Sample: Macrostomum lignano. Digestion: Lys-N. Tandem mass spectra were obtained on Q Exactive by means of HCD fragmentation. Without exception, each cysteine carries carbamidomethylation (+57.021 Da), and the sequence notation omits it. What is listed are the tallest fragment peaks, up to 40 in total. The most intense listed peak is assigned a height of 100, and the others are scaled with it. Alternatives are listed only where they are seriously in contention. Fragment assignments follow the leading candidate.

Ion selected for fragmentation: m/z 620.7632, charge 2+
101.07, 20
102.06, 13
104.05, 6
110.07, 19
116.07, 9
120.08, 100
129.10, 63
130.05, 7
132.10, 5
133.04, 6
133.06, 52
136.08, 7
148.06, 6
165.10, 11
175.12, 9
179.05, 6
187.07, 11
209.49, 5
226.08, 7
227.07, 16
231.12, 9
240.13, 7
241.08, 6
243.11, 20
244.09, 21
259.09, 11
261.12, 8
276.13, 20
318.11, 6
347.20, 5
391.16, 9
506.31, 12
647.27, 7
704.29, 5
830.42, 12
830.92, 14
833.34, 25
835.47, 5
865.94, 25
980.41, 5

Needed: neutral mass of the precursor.
Neutral mass = 2 × (m/z − 1.00728) = 1239.512 Da.

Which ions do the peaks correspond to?
133.06 (y1 +N) | 261.12 (y2 +Q) | 647.27 (b5) | 704.29 (b6 +G) | 833.34 (b7 +E) | 980.41 (b8 +F) | 243.11 (y2-18) | 244.09 (y2-17) | 391.16 (y3-17) | 240.13 (b2-18) | 187.07 (int(GE)) | 241.08 (int(EE-18)) | 259.09 (int(EE)) | 276.13 (int(FQ)) | 318.11 (int(EMG)) | 101.07 (immonium Q) | 102.06 (immonium E) | 104.05 (immonium M) | 120.08 (immonium F)

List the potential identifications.
KEEEMGEFQN
Match confidence: very high

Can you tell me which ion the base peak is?
m/z 120.08, ion immonium F, the immonium ion of phenylalanine.

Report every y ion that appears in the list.
y1 and y2.